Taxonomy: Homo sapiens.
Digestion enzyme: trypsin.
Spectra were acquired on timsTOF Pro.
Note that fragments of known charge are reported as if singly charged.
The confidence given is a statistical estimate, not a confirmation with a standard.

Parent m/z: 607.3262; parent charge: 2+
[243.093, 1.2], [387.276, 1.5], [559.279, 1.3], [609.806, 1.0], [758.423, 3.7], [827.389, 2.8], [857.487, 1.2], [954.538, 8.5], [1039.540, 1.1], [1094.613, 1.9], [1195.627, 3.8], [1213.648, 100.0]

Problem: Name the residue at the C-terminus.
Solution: It is arginine (R).

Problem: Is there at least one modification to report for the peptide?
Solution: Nope.

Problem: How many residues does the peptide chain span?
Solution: 10 amino acid residues.

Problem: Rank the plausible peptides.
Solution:
  CRPVNQEIVR (confident, 99%)

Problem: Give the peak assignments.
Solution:
mz,ion
1213.648,precursor
954.538,y8
758.423,y6
827.389,b7
387.276,y3
243.093,b2-NH3
857.487,y7
1039.540,b9